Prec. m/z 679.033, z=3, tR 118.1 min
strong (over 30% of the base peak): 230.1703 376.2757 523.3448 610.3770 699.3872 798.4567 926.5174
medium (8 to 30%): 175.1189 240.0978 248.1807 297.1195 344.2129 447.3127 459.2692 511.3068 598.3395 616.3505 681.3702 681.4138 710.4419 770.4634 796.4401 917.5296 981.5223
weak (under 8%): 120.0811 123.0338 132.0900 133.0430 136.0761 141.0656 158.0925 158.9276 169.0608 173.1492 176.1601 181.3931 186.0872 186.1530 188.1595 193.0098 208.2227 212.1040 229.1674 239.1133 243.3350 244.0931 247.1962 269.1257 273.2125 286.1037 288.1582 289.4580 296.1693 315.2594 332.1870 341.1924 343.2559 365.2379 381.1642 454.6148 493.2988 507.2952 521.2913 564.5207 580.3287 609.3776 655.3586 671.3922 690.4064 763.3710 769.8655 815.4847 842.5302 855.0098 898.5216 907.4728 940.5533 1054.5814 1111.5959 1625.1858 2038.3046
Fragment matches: F immonium 120.0811; internal QG-CO 158.0925; internal QG 186.0872; intact tag 230.1703; internal QD 244.0931; internal STV 288.1582; y1 376.2757; b3-H2O 493.2988; b3 511.3068; y2 523.3448; b4-H2O 580.3287; b4 598.3395; y3 610.3770; a5 671.3922; y4 681.4138; b5 699.3872; a6 770.4634; y5 796.4401; b6 798.4567; a7 898.5216; y6-NH3 907.4728; b7 926.5174; y7 981.5223; b8 1054.5814; b9 1111.5959
Peptide call: [+229.1629]-PPSSTVQQGQDASFK[+229.1629]
Chance of being right: 99%
Chemical formula: C83[13C]8H145N21[15N]2O29
Calculated mass: 2034.0788 Da
Intensity explained: 62%
Cleavages seen: 12 of 14
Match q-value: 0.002
Source protein: Basement membrane-specific heparan sulfate proteoglycan core protein (HSPG2, P98160)
Location: 3028-3042
Order not fixed by the main ion series: P1-S3

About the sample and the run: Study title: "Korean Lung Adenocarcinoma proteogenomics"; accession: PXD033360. Sample origin: Homo sapiens. Experimental condition: material: lung tissue; clinical group: never-smoker lung adenocarcinoma without EGFR or ALK alteration; extract: tryptic peptides, high-pH reversed-phase fraction, global proteome; fraction: 16. Digest: trypsin. Instrument: Q Exactive (fragmentation by HCD).